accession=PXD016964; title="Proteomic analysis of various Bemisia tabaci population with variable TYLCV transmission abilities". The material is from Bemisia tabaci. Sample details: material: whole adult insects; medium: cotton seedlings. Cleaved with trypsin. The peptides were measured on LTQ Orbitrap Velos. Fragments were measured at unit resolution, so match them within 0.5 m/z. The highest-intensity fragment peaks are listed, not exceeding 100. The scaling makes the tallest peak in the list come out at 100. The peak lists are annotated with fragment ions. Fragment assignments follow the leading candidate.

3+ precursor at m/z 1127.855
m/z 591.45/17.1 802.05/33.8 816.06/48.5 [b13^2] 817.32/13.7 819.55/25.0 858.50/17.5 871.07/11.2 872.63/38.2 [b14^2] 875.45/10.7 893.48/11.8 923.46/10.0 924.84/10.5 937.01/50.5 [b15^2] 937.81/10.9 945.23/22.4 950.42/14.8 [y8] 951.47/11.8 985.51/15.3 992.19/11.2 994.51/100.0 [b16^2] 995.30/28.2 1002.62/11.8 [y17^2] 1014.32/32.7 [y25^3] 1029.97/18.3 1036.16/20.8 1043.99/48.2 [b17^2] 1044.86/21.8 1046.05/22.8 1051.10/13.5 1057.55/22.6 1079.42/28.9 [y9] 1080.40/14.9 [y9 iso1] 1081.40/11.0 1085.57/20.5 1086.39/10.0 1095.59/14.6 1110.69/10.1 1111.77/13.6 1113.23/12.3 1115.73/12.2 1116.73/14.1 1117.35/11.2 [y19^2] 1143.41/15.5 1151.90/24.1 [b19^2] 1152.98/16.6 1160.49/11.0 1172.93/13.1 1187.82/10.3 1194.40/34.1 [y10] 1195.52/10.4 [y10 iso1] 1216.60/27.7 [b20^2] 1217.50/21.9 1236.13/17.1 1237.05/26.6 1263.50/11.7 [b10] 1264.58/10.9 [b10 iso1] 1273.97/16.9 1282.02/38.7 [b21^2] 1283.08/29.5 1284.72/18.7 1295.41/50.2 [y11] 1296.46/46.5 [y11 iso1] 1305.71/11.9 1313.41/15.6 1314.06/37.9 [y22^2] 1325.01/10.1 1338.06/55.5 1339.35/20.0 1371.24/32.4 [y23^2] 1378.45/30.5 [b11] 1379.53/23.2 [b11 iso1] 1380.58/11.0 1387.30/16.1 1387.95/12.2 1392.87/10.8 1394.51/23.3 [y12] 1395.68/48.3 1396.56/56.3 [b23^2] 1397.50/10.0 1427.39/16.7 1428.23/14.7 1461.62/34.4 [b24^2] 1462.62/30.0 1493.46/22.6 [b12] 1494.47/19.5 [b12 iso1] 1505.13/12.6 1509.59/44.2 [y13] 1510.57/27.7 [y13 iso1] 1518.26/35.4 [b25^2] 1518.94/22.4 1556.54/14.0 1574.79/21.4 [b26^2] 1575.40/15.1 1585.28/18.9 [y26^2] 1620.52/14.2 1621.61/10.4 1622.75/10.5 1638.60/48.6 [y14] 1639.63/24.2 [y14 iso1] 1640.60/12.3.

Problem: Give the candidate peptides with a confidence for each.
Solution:
1. VLEWLDHQQNDDHIEDVTDEMLDMLISK [0.99]